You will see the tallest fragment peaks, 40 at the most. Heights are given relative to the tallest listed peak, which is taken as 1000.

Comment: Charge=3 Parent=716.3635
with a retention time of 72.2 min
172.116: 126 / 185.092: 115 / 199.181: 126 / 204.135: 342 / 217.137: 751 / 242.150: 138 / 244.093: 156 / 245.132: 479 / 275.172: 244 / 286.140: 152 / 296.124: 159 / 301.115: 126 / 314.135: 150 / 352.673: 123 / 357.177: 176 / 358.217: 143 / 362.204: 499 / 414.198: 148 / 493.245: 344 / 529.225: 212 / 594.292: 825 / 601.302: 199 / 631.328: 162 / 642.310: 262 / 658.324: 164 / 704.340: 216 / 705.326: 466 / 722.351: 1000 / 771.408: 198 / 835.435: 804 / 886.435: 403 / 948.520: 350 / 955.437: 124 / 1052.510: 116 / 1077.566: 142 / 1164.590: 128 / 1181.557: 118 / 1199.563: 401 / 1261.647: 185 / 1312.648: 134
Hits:
* MILDQGIDPSELLQTMSAGK - near certain
Mods: none
Molecular formula: C91H155N23O32S2
Intensity explained: 92%
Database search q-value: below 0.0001
Source protein: DNA-binding protein (GPY51_17440, A0A6L9JMI1)
Protein's organism: Photorhabdus laumondii
Ion assignments:
  722.351 y7
  594.292 y6
  835.435 y8
  217.137 a2
  362.204 y4
  245.132 b2
  705.326 y7-NH3
  886.435 b8
  1199.563 b11
  948.520 y9
  493.245 y5
  204.135 y2
  275.172 y3
  704.340 y7-H2O
  601.302 b5
  771.408 b7
  1261.647 y12
  357.177 internal LDQ
  658.324 b6
  631.328 y12++
  296.124 internal PSE-H2O
  244.093 internal DQ
  286.140 internal GID
  314.135 internal PSE
  414.198 internal LDQG
  358.217 b3
  1077.566 y10
  242.150 internal LQ
  1312.648 b12
  1164.590 y11
  301.115 internal DQG
  352.673 y7-H2O++
  1181.557 b11-H2O
  1052.510 b10-H2O
  185.092 internal PS

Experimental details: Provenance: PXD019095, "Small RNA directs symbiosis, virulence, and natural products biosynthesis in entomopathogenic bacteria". The biological source of the sample is Photorhabdus laumondii. Digested with trypsin. Spectra were acquired on Q Exactive.